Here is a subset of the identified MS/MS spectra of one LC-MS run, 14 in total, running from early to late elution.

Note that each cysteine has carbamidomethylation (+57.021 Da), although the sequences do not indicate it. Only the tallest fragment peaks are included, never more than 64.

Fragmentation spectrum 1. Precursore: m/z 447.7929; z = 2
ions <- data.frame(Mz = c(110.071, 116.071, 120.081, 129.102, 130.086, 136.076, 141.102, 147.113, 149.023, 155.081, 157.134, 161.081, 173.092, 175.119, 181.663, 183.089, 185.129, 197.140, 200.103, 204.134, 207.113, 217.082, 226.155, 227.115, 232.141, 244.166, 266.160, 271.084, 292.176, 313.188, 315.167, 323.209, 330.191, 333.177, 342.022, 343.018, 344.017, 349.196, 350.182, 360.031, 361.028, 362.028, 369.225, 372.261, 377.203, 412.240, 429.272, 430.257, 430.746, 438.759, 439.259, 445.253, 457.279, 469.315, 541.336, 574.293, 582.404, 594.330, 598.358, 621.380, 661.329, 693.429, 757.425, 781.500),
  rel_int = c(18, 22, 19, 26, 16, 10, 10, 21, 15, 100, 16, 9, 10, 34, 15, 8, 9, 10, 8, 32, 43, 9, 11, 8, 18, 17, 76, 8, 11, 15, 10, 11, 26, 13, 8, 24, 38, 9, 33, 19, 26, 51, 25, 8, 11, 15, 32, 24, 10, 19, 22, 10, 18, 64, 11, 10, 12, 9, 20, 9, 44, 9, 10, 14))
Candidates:
1) IAQLPPKK [90%]
Mods: none | Molecular formula: C42H75N11O10 | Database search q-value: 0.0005 | Neutral mass: 893.571 Da
Marked peaks: 147.11 y1 | 372.26 y3 | 469.32 y4 | 582.40 y5 | 781.50 y7 | 185.13 b2 | 313.19 b3 | 129.10 y1-H2O | 130.09 y1-NH3 | 693.43 y6-NH3 | 157.13 a2

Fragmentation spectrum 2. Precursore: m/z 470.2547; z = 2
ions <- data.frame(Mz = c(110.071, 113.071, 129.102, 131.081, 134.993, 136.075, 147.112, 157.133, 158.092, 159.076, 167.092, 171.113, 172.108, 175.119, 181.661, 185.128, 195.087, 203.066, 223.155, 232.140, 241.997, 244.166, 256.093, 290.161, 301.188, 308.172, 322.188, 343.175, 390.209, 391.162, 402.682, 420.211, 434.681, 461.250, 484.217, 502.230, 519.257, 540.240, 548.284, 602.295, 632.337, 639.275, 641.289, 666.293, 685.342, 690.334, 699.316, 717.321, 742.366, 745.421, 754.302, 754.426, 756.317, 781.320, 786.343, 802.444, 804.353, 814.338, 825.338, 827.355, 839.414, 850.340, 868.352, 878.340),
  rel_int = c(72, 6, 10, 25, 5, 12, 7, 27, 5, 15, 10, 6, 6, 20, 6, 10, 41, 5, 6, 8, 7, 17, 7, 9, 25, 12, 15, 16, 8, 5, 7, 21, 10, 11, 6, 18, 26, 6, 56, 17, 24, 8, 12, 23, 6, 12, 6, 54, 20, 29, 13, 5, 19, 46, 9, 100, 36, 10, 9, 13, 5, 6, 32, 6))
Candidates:
1) HGLLEQSR [99%]
Mods: none | Molecular formula: C39H66N14O13 | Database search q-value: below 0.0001 | Neutral mass: 938.495 Da
Marked peaks: 175.12 y1 | 390.21 y3 | 519.26 y4 | 632.34 y5 | 745.42 y6 | 802.44 y7 | 195.09 b2 | 308.17 b3 | 158.09 y1-NH3 | 502.23 y4-NH3 | 290.16 b3-H2O | 167.09 a2 | 461.25 precursor-H2O++ | 110.07 immonium H
Another precursor seems to contribute: TPGHPEFR, charge 2, m/z 470.74; its peaks: 322.19 y2 | 548.28 y4 | 685.34 y5 | 742.37 y6 | 839.41 y7

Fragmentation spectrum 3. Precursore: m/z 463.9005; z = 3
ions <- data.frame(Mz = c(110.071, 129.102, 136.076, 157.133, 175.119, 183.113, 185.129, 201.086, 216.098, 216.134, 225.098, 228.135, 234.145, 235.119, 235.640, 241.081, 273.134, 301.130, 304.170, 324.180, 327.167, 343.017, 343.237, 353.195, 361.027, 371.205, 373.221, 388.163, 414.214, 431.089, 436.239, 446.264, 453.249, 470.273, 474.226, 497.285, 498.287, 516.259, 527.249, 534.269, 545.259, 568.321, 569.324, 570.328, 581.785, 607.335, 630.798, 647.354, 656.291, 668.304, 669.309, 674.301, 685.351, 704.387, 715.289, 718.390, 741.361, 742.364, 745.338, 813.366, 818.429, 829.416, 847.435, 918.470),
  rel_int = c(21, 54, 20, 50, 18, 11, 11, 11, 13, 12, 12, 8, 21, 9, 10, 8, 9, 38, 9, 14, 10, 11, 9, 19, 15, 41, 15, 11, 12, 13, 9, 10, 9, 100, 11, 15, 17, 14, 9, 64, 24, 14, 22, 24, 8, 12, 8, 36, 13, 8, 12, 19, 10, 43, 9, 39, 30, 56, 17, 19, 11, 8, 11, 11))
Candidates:
1) LNTNENPHPPTR [99%]
Mods: none | Molecular formula: C58H92N20O20 | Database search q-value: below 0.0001 | Neutral mass: 1388.680 Da
Marked peaks: 175.12 y1 | 373.22 y3 | 470.27 y4 | 235.64 y4++ | 607.34 y5 | 304.17 y5++ | 704.39 y6 | 818.43 y7 | 581.79 y10++ | 228.14 b2 | 453.25 y4-NH3 | 668.30 b6-H2O | 110.07 immonium H

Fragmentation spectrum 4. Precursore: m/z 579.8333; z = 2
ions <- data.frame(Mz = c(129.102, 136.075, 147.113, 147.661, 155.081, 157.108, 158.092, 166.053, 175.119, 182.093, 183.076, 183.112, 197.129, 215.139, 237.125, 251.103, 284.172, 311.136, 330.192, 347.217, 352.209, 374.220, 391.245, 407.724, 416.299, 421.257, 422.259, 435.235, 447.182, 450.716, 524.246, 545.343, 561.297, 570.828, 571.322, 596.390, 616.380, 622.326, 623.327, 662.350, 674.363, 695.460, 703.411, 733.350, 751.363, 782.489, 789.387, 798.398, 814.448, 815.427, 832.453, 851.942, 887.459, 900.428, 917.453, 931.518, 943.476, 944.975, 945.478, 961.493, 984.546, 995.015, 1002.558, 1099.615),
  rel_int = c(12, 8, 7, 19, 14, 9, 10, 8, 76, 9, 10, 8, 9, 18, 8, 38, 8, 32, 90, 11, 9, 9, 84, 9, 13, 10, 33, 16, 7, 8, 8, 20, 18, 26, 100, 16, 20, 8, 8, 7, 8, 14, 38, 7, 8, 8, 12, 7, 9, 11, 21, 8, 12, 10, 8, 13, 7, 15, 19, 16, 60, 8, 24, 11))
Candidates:
1) RAGVLVVSSDR [95%]
Mods: none | Molecular formula: C48H87N17O16 | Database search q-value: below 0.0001 | Neutral mass: 1157.652 Da
Marked peaks: 175.12 y1 | 662.35 y6 | 931.52 y9 | 1002.56 y10 | 596.39 b6 | 695.46 b7 | 782.49 b8 | 984.55 b10 | 157.11 y1-H2O | 158.09 y1-NH3 | 447.18 y4-NH3 | 570.83 precursor-H2O++ | 571.32 precursor-NH3++
Another precursor seems to contribute: QAQVDAGARPGTTTEESAELKR, charge 4, m/z 579.55; its peaks: 416.30 y3 | 545.34 y4 | 616.38 y5 | 703.41 y6 | 832.45 y7 | 961.49 y8

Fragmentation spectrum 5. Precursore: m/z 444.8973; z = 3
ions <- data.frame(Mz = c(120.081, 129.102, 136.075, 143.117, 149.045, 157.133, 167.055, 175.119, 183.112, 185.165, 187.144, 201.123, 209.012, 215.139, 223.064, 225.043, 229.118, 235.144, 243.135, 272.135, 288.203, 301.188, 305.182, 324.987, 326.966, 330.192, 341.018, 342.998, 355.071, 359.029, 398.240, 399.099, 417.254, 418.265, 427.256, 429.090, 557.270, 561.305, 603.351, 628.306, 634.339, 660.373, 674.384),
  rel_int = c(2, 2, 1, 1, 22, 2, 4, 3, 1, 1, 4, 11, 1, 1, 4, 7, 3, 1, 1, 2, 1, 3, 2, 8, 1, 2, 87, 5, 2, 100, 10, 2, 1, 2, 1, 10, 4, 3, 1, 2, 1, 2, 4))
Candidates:
1) RDGIDAASEIASK [90%]
Mods: none | Molecular formula: C54H93N17O22 | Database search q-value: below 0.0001 | Neutral mass: 1331.670 Da
Marked peaks: 305.18 y3 | 418.27 y4 | 634.34 y6 | 272.14 b2 | 557.27 b5 | 628.31 b6 | 129.10 y1-H2O | 201.12 y4-NH3++
Another precursor seems to contribute: DLVYPPGK, charge 2, m/z 444.75; its peaks: 229.12 b2 | 301.19 y3 | 398.24 y4 | 561.31 y5 | 660.37 y6

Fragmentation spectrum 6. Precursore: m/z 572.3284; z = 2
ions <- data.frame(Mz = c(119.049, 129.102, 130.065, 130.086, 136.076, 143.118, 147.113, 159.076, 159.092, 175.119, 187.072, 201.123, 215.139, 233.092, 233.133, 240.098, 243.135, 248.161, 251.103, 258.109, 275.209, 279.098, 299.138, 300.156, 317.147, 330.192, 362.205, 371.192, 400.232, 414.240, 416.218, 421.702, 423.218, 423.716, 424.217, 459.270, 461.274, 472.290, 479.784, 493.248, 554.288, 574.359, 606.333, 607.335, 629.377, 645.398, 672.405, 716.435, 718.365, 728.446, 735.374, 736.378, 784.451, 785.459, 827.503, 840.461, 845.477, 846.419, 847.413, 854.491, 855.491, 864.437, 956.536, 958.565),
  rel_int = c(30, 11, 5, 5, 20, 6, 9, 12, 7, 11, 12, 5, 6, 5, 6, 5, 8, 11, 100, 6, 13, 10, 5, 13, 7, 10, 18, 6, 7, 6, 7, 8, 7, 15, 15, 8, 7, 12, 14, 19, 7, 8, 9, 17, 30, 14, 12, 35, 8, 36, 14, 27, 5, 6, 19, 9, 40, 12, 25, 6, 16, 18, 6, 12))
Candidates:
1) TSQVVGLAAAAR [90%]
Mods: none | Molecular formula: C48H86N16O16 | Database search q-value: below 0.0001 | Neutral mass: 1142.642 Da
Marked peaks: 175.12 y1 | 459.27 y5 | 629.38 y7 | 728.45 y8 | 317.15 b3 | 416.22 b4 | 299.14 b3-H2O
Another precursor seems to contribute: DALEAALADKK, charge 2, m/z 572.82; its peaks: 147.11 y1 | 187.07 b2 | 275.21 y2 | 300.16 b3 | 461.27 y4 | 574.36 y5 | 645.40 y6 | 716.44 y7 | 845.48 y8 | 958.57 y9

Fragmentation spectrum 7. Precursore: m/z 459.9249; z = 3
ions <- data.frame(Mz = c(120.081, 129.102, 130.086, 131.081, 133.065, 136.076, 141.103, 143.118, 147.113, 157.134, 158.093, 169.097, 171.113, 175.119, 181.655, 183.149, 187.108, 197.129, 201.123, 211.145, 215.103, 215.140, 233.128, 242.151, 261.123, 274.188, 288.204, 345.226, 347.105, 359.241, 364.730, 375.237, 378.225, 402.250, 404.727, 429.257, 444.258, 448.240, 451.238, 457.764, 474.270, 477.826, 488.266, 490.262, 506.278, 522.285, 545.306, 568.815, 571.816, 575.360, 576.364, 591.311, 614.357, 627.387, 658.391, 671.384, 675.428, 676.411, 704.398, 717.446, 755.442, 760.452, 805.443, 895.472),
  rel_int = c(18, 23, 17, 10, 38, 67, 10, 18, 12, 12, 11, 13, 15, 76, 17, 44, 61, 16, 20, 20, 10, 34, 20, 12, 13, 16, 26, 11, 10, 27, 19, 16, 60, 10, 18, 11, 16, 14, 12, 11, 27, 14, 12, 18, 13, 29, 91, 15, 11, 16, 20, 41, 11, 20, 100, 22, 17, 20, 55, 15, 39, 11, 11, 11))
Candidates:
1) AGILQSHGAVPTAR [90%]
Mods: none | Molecular formula: C59H100N20O18 | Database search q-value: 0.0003 | Neutral mass: 1376.753 Da
Marked peaks: 175.12 y1 | 444.26 y4 | 614.36 y6 | 671.38 y7 | 404.73 y8++ | 895.47 y9 | 448.24 y9++ | 568.82 y11++ | 242.15 b3 | 158.09 y1-NH3
Another precursor seems to contribute: YPLADALR, charge 2, m/z 459.76; its peaks: 261.12 b2 | 288.20 y2 | 359.24 y3 | 474.27 y4 | 545.31 y5 | 658.39 y6 | 755.44 y7

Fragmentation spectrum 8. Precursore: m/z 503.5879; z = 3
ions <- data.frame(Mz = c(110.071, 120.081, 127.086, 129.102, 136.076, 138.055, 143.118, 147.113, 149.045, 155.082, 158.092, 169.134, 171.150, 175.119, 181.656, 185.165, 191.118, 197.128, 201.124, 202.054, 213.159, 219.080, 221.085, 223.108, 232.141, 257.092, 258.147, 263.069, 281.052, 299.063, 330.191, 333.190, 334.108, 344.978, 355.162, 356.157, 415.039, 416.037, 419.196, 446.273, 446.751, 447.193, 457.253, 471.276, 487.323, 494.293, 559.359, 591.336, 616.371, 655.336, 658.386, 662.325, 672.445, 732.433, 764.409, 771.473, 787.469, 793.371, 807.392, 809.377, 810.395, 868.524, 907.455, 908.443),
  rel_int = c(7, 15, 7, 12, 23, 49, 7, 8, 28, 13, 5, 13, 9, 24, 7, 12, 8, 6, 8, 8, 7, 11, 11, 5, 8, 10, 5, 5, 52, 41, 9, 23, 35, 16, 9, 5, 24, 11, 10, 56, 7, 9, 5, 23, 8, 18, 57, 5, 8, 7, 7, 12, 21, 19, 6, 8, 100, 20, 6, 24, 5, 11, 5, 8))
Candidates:
1) EGDVIESYELVQK [90%]
Mods: none | Molecular formula: C66H105N15O25 | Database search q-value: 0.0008 | Neutral mass: 1507.742 Da
Marked peaks: 147.11 y1 | 487.32 y4 | 616.37 y5 | 129.10 y1-H2O | 258.15 y2-NH3 | 136.08 immonium Y
Another precursor seems to contribute: AM[+15.9949]DLILTGR, charge 2, m/z 503.27; its peaks: 175.12 y1 | 219.08 b2 | 232.14 y2 | 333.19 y3 | 334.11 b3 | 446.27 y4 | 447.19 b4 | 559.36 y5 | 672.45 y6 | 787.47 y7

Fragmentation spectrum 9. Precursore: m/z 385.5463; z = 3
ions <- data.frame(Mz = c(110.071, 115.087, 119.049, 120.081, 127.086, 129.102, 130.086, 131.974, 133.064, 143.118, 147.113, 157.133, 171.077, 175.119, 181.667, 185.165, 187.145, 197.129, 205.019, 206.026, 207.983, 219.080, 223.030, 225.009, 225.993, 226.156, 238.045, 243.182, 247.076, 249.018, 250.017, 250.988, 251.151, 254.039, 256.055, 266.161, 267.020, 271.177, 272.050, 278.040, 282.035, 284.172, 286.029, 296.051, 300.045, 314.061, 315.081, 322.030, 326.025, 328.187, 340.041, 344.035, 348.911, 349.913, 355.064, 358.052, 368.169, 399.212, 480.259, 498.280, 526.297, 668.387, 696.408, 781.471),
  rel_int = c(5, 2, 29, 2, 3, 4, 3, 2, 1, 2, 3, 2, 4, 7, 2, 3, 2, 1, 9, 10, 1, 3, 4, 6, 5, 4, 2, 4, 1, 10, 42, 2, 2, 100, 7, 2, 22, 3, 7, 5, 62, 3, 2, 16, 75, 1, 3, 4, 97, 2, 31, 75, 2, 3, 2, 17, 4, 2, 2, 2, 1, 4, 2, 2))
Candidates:
1) LVDMAVELHK [90%]
Mods: none | Molecular formula: C51H87N13O15S | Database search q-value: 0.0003 | Neutral mass: 1153.617 Da
Marked peaks: 147.11 y1 | 284.17 y2 | 526.30 y4 | 696.41 y6 | 328.19 b3 | 129.10 y1-H2O | 130.09 y1-NH3 | 266.16 y2-H2O | 185.17 a2 | 110.07 immonium H

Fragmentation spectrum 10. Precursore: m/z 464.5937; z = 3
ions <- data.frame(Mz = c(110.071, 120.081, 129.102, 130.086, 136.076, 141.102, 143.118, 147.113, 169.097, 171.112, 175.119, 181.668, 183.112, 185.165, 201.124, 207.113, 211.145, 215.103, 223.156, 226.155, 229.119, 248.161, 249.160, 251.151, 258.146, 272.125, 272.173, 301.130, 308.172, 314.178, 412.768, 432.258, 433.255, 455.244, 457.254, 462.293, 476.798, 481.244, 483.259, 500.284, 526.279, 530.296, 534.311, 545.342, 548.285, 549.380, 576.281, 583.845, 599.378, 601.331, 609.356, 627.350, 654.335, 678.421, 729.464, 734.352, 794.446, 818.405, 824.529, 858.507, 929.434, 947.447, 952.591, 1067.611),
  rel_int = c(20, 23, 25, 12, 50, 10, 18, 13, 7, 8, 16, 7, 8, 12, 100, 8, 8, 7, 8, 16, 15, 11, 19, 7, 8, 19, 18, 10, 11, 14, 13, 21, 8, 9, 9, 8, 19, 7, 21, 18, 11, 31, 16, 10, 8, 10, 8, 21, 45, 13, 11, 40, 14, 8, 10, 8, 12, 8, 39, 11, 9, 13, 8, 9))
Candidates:
1) LGPEHEALIGTVR [90%]
Mods: none | Molecular formula: C61H102N18O19 | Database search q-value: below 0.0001 | Neutral mass: 1390.759 Da
Marked peaks: 175.12 y1 | 432.26 y4 | 545.34 y5 | 729.46 y7 | 858.51 y8 | 171.11 b2 | 734.35 b7 | 143.12 a2 | 110.07 immonium H
Another precursor seems to contribute: GLHFAQLPPSQAK, charge 3, m/z 465.26; its peaks: 147.11 y1 | 308.17 b3 | 455.24 b4 | 526.28 b5 | 530.30 y5 | 627.35 y6 | 654.34 b6

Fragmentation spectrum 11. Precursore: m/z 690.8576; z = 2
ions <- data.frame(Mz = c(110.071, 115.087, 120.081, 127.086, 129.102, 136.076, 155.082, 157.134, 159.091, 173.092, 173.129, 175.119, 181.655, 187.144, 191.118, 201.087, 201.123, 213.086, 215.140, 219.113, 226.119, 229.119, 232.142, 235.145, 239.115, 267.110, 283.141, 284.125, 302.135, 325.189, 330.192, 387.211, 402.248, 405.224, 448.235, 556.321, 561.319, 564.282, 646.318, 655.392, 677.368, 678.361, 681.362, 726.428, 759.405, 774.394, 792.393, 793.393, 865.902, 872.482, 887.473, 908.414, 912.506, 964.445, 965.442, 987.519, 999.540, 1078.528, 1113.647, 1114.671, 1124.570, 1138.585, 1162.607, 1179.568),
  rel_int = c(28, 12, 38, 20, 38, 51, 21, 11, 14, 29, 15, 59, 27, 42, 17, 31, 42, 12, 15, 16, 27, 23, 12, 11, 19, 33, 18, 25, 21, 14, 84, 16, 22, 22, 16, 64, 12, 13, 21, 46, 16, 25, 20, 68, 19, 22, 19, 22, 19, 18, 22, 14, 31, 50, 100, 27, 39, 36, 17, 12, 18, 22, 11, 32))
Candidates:
1) FAYSWAVGPAVGR [99%]
Mods: none | Molecular formula: C66H93N17O16 | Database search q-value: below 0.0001 | Neutral mass: 1379.701 Da
Marked peaks: 175.12 y1 | 232.14 y2 | 402.25 y4 | 556.32 y6 | 655.39 y7 | 726.43 y8 | 912.51 y9 | 999.54 y10 | 1162.61 y11 | 219.11 b2 | 191.12 a2 | 226.12 int. GPA | 325.19 int. AVGP | 120.08 immonium F | 136.08 immonium Y | 159.09 immonium W
Another precursor seems to contribute: VELGAYDAEHDLILENDR, charge 3, m/z 691.34; its peaks: 229.12 b2 | 646.32 y5 | 759.41 y6 | 872.48 y7 | 987.52 y8 | 1124.57 y9

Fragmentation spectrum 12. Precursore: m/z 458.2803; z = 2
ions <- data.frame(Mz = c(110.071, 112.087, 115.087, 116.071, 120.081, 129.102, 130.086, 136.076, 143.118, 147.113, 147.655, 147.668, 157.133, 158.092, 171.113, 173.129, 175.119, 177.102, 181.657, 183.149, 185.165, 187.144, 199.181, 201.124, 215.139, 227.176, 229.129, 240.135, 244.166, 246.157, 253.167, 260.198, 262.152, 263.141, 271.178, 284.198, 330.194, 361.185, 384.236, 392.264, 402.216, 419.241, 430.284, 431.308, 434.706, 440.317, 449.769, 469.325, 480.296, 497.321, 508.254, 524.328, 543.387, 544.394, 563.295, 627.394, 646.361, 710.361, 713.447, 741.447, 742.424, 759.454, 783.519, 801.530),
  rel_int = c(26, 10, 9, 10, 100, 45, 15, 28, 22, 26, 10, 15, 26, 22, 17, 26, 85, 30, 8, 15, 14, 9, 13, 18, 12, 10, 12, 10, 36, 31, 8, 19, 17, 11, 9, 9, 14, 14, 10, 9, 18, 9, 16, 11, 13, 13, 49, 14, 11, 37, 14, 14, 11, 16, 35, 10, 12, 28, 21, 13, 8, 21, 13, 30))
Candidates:
1) RLNLPFR [99%]
Mods: none | Molecular formula: C42H70N14O9 | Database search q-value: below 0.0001 | Neutral mass: 914.546 Da
Marked peaks: 175.12 y1 | 419.24 y3 | 646.36 y5 | 759.45 y6 | 384.24 b3 | 497.32 b4 | 741.45 b6 | 158.09 y1-NH3 | 402.22 y3-NH3 | 742.42 y6-NH3 | 253.17 b2-NH3 | 480.30 b4-NH3 | 469.33 a4 | 713.45 a6 | 449.77 precursor-NH3++ | 112.09 immonium R-NH3 | 120.08 immonium F

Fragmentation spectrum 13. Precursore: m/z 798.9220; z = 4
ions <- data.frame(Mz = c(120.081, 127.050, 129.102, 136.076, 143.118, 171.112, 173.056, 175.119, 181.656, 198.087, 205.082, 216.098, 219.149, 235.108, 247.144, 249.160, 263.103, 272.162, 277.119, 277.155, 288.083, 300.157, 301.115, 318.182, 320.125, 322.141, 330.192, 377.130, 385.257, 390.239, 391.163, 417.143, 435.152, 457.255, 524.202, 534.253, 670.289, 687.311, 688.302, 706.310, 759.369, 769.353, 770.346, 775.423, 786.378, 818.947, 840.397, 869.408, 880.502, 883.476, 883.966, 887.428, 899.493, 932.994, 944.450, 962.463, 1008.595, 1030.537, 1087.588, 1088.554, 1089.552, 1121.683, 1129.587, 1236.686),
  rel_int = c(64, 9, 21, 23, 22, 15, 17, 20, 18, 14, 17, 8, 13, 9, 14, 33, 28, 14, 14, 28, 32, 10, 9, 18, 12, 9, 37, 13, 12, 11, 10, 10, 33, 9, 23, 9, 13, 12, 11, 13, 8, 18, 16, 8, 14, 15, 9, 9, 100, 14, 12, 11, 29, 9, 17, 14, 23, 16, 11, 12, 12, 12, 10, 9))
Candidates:
1) YIIAPNGLSQGDVVESGANADIKPGNNLPLR [90%]
Mods: none | Molecular formula: C139H226N40O46 | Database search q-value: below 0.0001 | Neutral mass: 3191.659 Da
Marked peaks: 175.12 y1 | 385.26 y3 | 880.50 y8 | 1008.60 y9 | 1121.68 y10 | 1236.69 y11 | 775.42 y15++ | 818.95 y16++ | 883.48 y17++ | 932.99 y18++ | 277.16 b2 | 390.24 b3 | 249.16 a2 | 198.09 int. SGA-H2O | 216.10 int. SGA | 300.16 int. ADI | 301.12 int. QGD | 136.08 immonium Y
Another precursor seems to contribute: AVFENGSVTGLFDGDA, charge 2, m/z 799.87; its peaks: 171.11 b2 | 205.08 y2 | 318.18 b3 | 377.13 y4 | 524.20 y5 | 962.46 b10

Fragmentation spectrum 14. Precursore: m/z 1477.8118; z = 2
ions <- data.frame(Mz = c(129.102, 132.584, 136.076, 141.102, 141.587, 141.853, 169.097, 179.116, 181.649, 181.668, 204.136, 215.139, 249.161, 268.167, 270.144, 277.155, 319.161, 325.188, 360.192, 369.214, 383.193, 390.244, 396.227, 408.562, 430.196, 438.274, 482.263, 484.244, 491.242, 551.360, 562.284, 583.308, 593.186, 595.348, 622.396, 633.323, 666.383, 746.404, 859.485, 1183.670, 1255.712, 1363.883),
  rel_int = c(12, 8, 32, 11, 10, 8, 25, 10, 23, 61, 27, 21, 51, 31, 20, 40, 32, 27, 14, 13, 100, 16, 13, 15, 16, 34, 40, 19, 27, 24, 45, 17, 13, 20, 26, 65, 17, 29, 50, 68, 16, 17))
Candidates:
1) YLITPAVDVLAGLAESSAPAGVLIAATADGK [90%]
Mods: none | Molecular formula: C133H220N32O43 | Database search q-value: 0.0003 | Neutral mass: 2953.609 Da
Marked peaks: 204.14 y2 | 319.16 y3 | 491.24 y5 | 562.28 y6 | 633.32 y7 | 746.40 y8 | 859.49 y9 | 1183.67 y13 | 277.16 b2 | 390.24 b3 | 129.10 y1-H2O | 249.16 a2 | 141.10 int. PA-CO | 169.10 int. PA | 215.14 int. IT | 268.17 int. PAV | 270.14 int. TPA | 325.19 int. PAGV | 369.21 int. TPAV | 383.19 int. PAVD | 438.27 int. PAGVL | 482.26 int. PAVDV | 595.35 int. PAVDVL | 136.08 immonium Y

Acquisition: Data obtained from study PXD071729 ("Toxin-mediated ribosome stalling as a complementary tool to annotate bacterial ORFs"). The sample was sourced from Mycobacterium tuberculosis H37Rv. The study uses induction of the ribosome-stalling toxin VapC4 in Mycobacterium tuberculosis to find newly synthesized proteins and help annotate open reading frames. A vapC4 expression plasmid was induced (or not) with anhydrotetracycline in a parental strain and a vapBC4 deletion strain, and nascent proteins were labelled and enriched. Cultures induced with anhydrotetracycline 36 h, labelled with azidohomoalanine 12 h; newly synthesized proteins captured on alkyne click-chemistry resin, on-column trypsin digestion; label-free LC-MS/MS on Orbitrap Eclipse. Proteolysis was carried out with trypsin. Recorded on Orbitrap Eclipse.